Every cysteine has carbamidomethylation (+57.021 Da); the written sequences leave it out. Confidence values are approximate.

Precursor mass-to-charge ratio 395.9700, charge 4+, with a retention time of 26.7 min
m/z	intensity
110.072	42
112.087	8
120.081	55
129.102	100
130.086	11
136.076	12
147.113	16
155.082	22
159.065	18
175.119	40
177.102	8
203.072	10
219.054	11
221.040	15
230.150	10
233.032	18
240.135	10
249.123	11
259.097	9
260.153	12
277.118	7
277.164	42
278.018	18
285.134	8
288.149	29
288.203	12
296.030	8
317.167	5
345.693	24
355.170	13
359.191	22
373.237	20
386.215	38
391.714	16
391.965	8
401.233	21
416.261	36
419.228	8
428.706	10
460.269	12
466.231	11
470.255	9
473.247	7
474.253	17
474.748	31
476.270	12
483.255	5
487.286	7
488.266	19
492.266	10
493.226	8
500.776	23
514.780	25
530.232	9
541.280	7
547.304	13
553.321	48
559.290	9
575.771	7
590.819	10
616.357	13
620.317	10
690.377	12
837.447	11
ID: RMISKQFHHQLR - 0.99
Calculated monoisotopic mass: 1579.8518 Da | Explained intensity: 52% | Order not fixed by the main ion series: R1-M2
Interpreted peaks: 175.119 is y(1)+ | 288.203 is y(2)+ | 416.261 is y(3)+ | 553.321 is y(4)+ | 277.164 is y(4)++ | 690.377 is y(5)+ | 345.693 is y(5)++ | 837.447 is y(6)+ | 419.228 is y(6)++ | 483.255 is y(7)++ | 547.304 is y(8)++ | 590.819 is y(9)++ | 288.149 is b(2)+ | 401.233 is b(3)+ | 488.266 is b(4)+ | 616.357 is b(5)+ | 514.780 is b(8)++ | 474.748 is y(7)-NH3++ | 470.255 is b(4)-H2O+ | 260.153 is a(2)+ | 373.237 is a(3)+ | 460.269 is a(4)+ | 391.714 is parent-NH3++++ | 285.134 is FH internal | 110.072 is Imm-H | 112.087 is Imm-R-NH3 | 120.081 is Imm-F | 391.965 is parent-NH3++++ isotope

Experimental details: Material from Homo sapiens was analysed. Protease for the digest: trypsin. Method used for fragmentation: HCD.